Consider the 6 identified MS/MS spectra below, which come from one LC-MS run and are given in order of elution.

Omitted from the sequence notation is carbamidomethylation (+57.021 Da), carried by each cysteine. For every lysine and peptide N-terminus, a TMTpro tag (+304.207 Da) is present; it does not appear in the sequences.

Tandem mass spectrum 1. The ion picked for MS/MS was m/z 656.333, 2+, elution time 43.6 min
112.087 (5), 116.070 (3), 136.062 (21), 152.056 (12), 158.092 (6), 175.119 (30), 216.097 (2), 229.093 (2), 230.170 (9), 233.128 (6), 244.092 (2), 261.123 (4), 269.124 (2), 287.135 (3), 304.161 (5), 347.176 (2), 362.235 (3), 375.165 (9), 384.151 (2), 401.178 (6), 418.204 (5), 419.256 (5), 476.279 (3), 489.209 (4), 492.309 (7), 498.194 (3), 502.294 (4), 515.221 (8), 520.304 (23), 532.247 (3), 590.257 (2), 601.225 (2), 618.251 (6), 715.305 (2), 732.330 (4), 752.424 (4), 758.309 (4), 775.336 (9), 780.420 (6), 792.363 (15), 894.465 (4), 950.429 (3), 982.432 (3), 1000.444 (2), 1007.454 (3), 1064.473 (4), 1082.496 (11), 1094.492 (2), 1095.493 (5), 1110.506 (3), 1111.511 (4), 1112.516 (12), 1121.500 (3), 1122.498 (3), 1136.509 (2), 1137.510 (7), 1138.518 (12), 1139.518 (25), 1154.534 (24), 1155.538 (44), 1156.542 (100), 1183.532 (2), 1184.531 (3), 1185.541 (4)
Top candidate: GGTPYNNER
P(correct): 0.99
Matched intensity: 32%
Backbone bonds with an ion: 7 of 8
Source protein: Cation-independent mannose-6-phosphate receptor (IGF2R, P11717)
Species: Homo sapiens
Annotation:
112.087 5 Imm-R-NH3
116.070 3 ?
136.062 21 ?
152.056 12 ?
158.092 6 y1-NH3
175.119 30 y1
216.097 2 ?
229.093 2 ?
230.170 9 ?
233.128 6 ?
244.092 2 ?
261.123 4 ?
269.124 2 ?
287.135 3 y2-NH3
304.161 5 y2
347.176 2 ?
362.235 3 b1
375.165 9 PYN internal
384.151 2 ?
401.178 6 y3-NH3
418.204 5 y3
419.256 5 b2
476.279 3 ?
489.209 4 PYNN internal
492.309 7 a3
498.194 3 ?
502.294 4 b3-H2O
515.221 8 y4-NH3
520.304 23 b3
532.247 3 y4
590.257 2 ?
601.225 2 ?
618.251 6 PYNNE internal
715.305 2 ?
732.330 4 ?
752.424 4 a5
758.309 4 ?
775.336 9 y6-NH3
780.420 6 b5
792.363 15 y6
894.465 4 b6
950.429 3 y8
982.432 3 ?
1000.444 2 ?
1007.454 3 ?
1064.473 4 ?
1082.496 11 ?
1094.492 2 ?
1095.493 5 ?
1110.506 3 ?
1111.511 4 ?
1112.516 12 ?
1121.500 3 ?
1122.498 3 ?
1136.509 2 ?
1137.510 7 ?
1138.518 12 ?
1139.518 25 ?
1154.534 24 ?
1155.538 44 ?
1156.542 100 ?
1183.532 2 ?
1184.531 3 ?
1185.541 4 ?

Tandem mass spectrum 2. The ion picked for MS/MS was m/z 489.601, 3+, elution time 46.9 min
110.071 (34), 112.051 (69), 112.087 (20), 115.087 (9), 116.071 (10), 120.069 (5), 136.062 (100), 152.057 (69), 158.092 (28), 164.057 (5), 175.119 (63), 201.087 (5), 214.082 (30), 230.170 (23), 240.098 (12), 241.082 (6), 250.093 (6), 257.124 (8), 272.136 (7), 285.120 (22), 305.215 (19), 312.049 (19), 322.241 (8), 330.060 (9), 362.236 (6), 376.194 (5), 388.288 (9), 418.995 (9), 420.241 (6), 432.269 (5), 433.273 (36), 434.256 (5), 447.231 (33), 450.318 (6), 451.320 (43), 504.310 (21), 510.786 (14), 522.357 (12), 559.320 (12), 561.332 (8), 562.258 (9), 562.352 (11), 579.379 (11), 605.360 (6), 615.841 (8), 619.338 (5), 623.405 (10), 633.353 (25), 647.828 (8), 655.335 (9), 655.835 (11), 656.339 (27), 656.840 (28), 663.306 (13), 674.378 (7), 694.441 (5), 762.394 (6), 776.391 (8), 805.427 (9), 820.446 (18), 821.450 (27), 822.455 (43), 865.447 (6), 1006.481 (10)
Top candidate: RTELTDASGGR
P(correct): 0.99
Matched intensity: 21%
Backbone bonds with an ion: 7 of 10
Source protein: Disco-interacting protein 2 homolog A (DIP2A, Q14689)
Species: Homo sapiens
Annotation:
110.071 34 ?
112.051 69 ?
112.087 20 Imm-R-NH3
115.087 9 ?
116.071 10 ?
120.069 5 ?
136.062 100 ?
152.057 69 ?
158.092 28 y1-NH3
164.057 5 ?
175.119 63 y1
201.087 5 ?
214.082 30 ?
230.170 23 ?
240.098 12 ?
241.082 6 ?
250.093 6 ?
257.124 8 ?
272.136 7 y3-NH3
285.120 22 ?
305.215 19 intact tag
312.049 19 ?
322.241 8 ?
330.060 9 ?
362.236 6 ?
376.194 5 y4
388.288 9 ?
418.995 9 ?
420.241 6 ?
432.269 5 ?
433.273 36 ?
434.256 5 ?
447.231 33 y5
450.318 6 ?
451.320 43 ?
504.310 21 ?
510.786 14 b6(2+)
522.357 12 ?
559.320 12 ?
561.332 8 ?
562.258 9 y6
562.352 11 ?
579.379 11 ?
605.360 6 ?
615.841 8 ?
619.338 5 ?
623.405 10 ?
633.353 25 ?
647.828 8 ?
655.335 9 ?
655.835 11 ?
656.339 27 ?
656.840 28 ?
663.306 13 y7
674.378 7 b3-NH3
694.441 5 ?
762.394 6 ?
776.391 8 y8
805.427 9 ?
820.446 18 ?
821.450 27 ?
822.455 43 ?
865.447 6 ?
1006.481 10 y10

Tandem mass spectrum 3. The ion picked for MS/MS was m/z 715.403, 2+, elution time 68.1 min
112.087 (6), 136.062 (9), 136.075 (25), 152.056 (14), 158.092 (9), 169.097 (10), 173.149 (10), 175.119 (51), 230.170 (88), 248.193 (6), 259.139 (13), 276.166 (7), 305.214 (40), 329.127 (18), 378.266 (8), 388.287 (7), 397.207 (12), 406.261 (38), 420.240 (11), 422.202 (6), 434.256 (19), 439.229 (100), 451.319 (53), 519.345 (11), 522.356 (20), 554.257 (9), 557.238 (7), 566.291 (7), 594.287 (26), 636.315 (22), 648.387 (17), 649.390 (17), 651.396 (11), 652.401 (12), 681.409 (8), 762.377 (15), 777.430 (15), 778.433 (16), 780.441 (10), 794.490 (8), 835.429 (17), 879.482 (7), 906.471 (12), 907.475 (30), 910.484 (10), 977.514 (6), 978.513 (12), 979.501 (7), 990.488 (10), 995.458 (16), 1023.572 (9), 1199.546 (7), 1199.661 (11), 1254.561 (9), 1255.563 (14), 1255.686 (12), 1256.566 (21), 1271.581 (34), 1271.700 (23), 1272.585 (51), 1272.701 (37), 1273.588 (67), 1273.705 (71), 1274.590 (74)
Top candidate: DTDLTEK
P(correct): 0.90
Matched intensity: 10%
Backbone bonds with an ion: 4 of 6
Source protein: GPI-specific phospholipase A2-like PGAP3 (PGAP3, Q96FM1)
Species: Homo sapiens
Annotation:
112.087 6 ?
136.062 9 ?
136.075 25 ?
152.056 14 ?
158.092 9 ?
169.097 10 ?
173.149 10 ?
175.119 51 ?
230.170 88 ?
248.193 6 ?
259.139 13 ?
276.166 7 ?
305.214 40 intact tag
329.127 18 ?
378.266 8 ?
388.287 7 ?
397.207 12 ?
406.261 38 ?
420.240 11 b1
422.202 6 ?
434.256 19 ?
439.229 100 ?
451.319 53 y1
519.345 11 ?
522.356 20 ?
554.257 9 ?
557.238 7 ?
566.291 7 ?
594.287 26 ?
636.315 22 b3
648.387 17 ?
649.390 17 ?
651.396 11 ?
652.401 12 ?
681.409 8 y3
762.377 15 ?
777.430 15 ?
778.433 16 ?
780.441 10 ?
794.490 8 y4
835.429 17 ?
879.482 7 ?
906.471 12 ?
907.475 30 ?
910.484 10 ?
977.514 6 ?
978.513 12 ?
979.501 7 ?
990.488 10 ?
995.458 16 ?
1023.572 9 ?
1199.546 7 ?
1199.661 11 ?
1254.561 9 ?
1255.563 14 ?
1255.686 12 ?
1256.566 21 ?
1271.581 34 ?
1271.700 23 ?
1272.585 51 ?
1272.701 37 ?
1273.588 67 ?
1273.705 71 ?
1274.590 74 ?
Another precursor seems to contribute: ECPAIDYTR, charge 2, m/z 714.86; its peaks: 175.119 y1; 276.166 y2; 439.229 y3; 554.257 y4; 594.287 b2; 762.377 b4; 835.429 y7; 990.488 b6; 995.458 y8

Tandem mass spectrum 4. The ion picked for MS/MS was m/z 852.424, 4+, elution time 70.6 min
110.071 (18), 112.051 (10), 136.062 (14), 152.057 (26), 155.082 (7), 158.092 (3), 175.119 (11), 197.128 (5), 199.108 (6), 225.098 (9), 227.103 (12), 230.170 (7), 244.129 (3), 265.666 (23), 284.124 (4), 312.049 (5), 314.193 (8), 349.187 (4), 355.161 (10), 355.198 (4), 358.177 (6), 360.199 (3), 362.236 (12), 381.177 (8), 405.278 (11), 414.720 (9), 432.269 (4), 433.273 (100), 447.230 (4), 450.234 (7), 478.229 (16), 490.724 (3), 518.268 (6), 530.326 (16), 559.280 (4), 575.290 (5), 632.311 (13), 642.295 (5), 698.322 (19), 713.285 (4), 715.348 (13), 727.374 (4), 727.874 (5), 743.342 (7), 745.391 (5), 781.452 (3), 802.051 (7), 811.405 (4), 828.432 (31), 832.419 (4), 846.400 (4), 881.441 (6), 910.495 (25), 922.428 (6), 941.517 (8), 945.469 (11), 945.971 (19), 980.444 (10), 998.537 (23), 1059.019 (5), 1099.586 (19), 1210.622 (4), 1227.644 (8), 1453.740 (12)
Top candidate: GAPPPGEPGLSHSGSEQPEQTGLLM(ox)GGASGGAR
P(correct): 0.90
Matched intensity: 63%
Backbone bonds with an ion: 13 of 32
Source protein: Basal cell adhesion molecule (BCAM, P50895)
Species: Homo sapiens
Annotation:
110.071 18 Imm-H
112.051 10 ?
136.062 14 ?
152.057 26 ?
155.082 7 ?
158.092 3 y1-NH3
175.119 11 y1
197.128 5 ?
199.108 6 ?
225.098 9 ?
227.103 12 ?
230.170 7 ?
244.129 3 ?
265.666 23 ?
284.124 4 PGE internal
312.049 5 ?
314.193 8 ?
349.187 4 PPPG internal
355.161 10 EQP internal
355.198 4 PGLS internal
358.177 6 ?
360.199 3 y4
362.236 12 b1
381.177 8 PPGE internal
405.278 11 a2
414.720 9 ?
432.269 4 ?
433.273 100 b2
447.230 4 y5
450.234 7 ?
478.229 16 PPPGE internal
490.724 3 ?
518.268 6 y6
530.326 16 b3
559.280 4 ?
575.290 5 y7
632.311 13 y8
642.295 5 ?
698.322 19 ?
713.285 4 ?
715.348 13 y9-CH4SO
727.374 4 ?
727.874 5 ?
743.342 7 ?
745.391 5 ?
781.452 3 b6
802.051 7 ?
811.405 4 ?
828.432 31 y10-CH4SO
832.419 4 ?
846.400 4 ?
881.441 6 b16(2+)
910.495 25 b7
922.428 6 y19-H2O(2+)
941.517 8 y11-CH4SO
945.469 11 b17(2+)
945.971 19 b17(2+)+i
980.444 10 ?
998.537 23 y12-CH4SO
1059.019 5 ?
1099.586 19 y13-CH4SO
1210.622 4 ?
1227.644 8 y14-CH4SO
1453.740 12 y16-CH4SO

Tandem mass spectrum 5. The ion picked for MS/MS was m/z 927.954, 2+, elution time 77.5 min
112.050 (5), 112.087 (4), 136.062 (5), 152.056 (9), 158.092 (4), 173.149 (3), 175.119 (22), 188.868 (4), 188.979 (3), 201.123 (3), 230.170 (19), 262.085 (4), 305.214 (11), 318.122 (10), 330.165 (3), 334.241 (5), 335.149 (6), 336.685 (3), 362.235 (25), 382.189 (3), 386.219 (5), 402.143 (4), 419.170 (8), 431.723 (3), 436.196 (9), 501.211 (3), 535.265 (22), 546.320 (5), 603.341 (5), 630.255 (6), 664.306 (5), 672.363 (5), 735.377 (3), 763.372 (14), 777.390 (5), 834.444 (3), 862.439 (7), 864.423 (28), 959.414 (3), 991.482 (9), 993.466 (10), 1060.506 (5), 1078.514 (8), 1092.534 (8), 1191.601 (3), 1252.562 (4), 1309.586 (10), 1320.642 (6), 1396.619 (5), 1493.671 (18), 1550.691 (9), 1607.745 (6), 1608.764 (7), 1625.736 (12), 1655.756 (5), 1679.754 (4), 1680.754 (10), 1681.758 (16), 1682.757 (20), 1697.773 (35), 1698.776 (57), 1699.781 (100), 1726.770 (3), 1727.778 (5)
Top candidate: GPSGCVESLEVTCR
P(correct): 0.99
Matched intensity: 45%
Backbone bonds with an ion: 13 of 13
Source protein: Glutamine--tRNA ligase (QARS1, P47897)
Species: Homo sapiens
Annotation:
112.050 5 ?
112.087 4 Imm-R-NH3
136.062 5 ?
152.056 9 ?
158.092 4 y1-NH3
173.149 3 ?
175.119 22 y1
188.868 4 ?
188.979 3 ?
201.123 3 ?
230.170 19 ?
262.085 4 ?
305.214 11 intact tag
318.122 10 y2-NH3
330.165 3 ESL internal
334.241 5 a1
335.149 6 y2
336.685 3 ?
362.235 25 b1
382.189 3 ?
386.219 5 ?
402.143 4 PSGC internal
419.170 8 y3-NH3
431.723 3 ?
436.196 9 y3
501.211 3 PSGCV internal
535.265 22 y4
546.320 5 b3
603.341 5 b4
630.255 6 PSGCVE internal
664.306 5 y5
672.363 5 ?
735.377 3 a5
763.372 14 b5
777.390 5 y6
834.444 3 a6
862.439 7 b6
864.423 28 y7
959.414 3 ?
991.482 9 b7
993.466 10 y8
1060.506 5 b8-H2O
1078.514 8 b8
1092.534 8 y9
1191.601 3 b9
1252.562 4 y10
1309.586 10 y11
1320.642 6 b10
1396.619 5 y12
1493.671 18 y13
1550.691 9 ?
1607.745 6 ?
1608.764 7 ?
1625.736 12 ?
1655.756 5 ?
1679.754 4 ?
1680.754 10 ?
1681.758 16 ?
1682.757 20 ?
1697.773 35 ?
1698.776 57 ?
1699.781 100 ?
1726.770 3 ?
1727.778 5 ?

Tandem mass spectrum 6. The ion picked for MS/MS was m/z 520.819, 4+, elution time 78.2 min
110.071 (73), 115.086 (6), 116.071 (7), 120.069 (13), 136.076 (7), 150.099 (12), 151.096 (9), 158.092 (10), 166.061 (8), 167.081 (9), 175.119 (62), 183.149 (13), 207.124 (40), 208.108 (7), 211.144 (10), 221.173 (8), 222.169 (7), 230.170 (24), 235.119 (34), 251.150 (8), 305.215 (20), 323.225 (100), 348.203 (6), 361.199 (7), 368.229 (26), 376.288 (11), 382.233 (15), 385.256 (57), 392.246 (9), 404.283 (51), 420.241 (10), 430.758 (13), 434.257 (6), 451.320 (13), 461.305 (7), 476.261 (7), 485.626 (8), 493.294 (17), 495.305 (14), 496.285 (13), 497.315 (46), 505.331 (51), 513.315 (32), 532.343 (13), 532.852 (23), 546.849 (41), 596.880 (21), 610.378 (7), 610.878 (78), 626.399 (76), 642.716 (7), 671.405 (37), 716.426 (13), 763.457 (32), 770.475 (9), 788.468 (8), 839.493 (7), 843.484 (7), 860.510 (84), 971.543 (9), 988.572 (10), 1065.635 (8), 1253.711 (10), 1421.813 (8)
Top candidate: TERPKPNTFIIR
P(correct): 0.90
Matched intensity: 23%
Backbone bonds with an ion: 5 of 11
Source protein: RAC-gamma serine/threonine-protein kinase (AKT3, Q9Y243)
Species: Homo sapiens
Annotation:
110.071 73 ?
115.086 6 ?
116.071 7 ?
120.069 13 ?
136.076 7 ?
150.099 12 ?
151.096 9 ?
158.092 10 y1-NH3
166.061 8 ?
167.081 9 ?
175.119 62 y1
183.149 13 ?
207.124 40 ?
208.108 7 ?
211.144 10 ?
221.173 8 ?
222.169 7 ?
230.170 24 ?
235.119 34 ?
251.150 8 ?
305.215 20 ?
323.225 100 ?
348.203 6 ?
361.199 7 ?
368.229 26 ?
376.288 11 ?
382.233 15 y6(2+)
385.256 57 ?
392.246 9 ?
404.283 51 ?
420.241 10 ?
430.758 13 y7(2+)
434.257 6 ?
451.320 13 ?
461.305 7 ?
476.261 7 ?
485.626 8 ?
493.294 17 ?
495.305 14 ?
496.285 13 ?
497.315 46 ?
505.331 51 ?
513.315 32 ?
532.343 13 ?
532.852 23 ?
546.849 41 ?
596.880 21 ?
610.378 7 ?
610.878 78 b5(2+)
626.399 76 ?
642.716 7 ?
671.405 37 ?
716.426 13 b7(2+)
763.457 32 y6
770.475 9 ?
788.468 8 b4
839.493 7 ?
843.484 7 y7-NH3
860.510 84 y7
971.543 9 ?
988.572 10 ?
1065.635 8 ?
1253.711 10 ?
1421.813 8 ?

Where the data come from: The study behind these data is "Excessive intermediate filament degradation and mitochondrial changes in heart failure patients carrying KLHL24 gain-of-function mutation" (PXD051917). The analysed material came from Homo sapiens. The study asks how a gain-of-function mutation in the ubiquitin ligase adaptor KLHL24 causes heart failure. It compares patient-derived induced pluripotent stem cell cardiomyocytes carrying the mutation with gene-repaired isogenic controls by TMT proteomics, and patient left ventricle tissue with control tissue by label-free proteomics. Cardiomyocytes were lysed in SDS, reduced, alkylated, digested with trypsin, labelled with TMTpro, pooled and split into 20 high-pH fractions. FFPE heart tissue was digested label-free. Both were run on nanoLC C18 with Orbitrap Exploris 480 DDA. Enzyme used for proteolysis: trypsin. The measurements used Orbitrap Exploris 480 as the mass spectrometer and HCD for fragmentation.